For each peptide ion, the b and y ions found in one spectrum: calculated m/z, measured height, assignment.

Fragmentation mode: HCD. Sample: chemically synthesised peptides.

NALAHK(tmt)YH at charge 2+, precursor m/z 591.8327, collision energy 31
156.077=1000 <y1> | 186.087=80 <b2> | 299.171=110 <b3> | 319.140=100 <y2> | 407.232=130 <y4++> | 432.766=120 <b6++> | 442.751=110 <y5++> | 499.293=90 <y6++> | 507.267=40 <b5> | 514.298=120 <b7++>
534.811=60 <y7++> | 676.398=140 <y3> | 813.457=130 <y4> | 864.525=50 <b6> | 884.494=110 <y5> | 1027.589=120 <b7>

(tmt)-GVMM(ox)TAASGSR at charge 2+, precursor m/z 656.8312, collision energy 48
175.119=910 <y1> | 262.151=100 <y2> | 287.192=1000 <b1> | 319.172=290 <y3> | 386.260=930 <b2> | 406.204=150 <y4> | 477.242=140 <y5> | 517.301=740 <b3> | 548.279=840 <y6> | 649.326=230 <y7>
664.336=80 <b4> | 765.384=50 <b5>

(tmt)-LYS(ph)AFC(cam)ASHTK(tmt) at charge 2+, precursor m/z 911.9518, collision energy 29
343.254=1000 <b1> | 376.276=980 <y1> | 477.323=890 <y2> | 506.318=690 <b2> | 614.382=420 <y3> | 701.414=220 <y4> | 772.451=420 <y5> | 932.482=470 <y6> | 1051.452=150 <b6> | 1079.551=340 <y7>
1150.588=580 <y8>

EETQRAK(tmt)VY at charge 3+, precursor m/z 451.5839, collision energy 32
182.081=300 <y1> | 259.092=20 <b2> | 281.150=60 <y2> | 433.276=270 <y5++> | 497.306=260 <y6++> | 536.801=60 <b7++> | 547.830=1000 <y7++> | 586.335=40 <b8++> | 612.351=170 <y8++> | 638.407=70 <y3>
709.445=70 <y4>

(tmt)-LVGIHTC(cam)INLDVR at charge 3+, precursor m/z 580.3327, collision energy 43
175.119=320 <y1> | 274.187=1000 <y2> | 343.254=190 <b1> | 375.247=130 <b5++> | 389.214=30 <y3> | 425.771=100 <b6++> | 442.323=150 <b2> | 499.344=740 <b3> | 502.298=20 <y4> | 505.786=50 <b7++>
562.328=10 <b8++> | 612.428=520 <b4> | 616.341=90 <y5> | 619.350=20 <b9++> | 729.425=70 <y6> | 749.487=30 <b5> | 889.456=80 <y7> | 990.504=70 <y8> | 1127.563=10 <y9>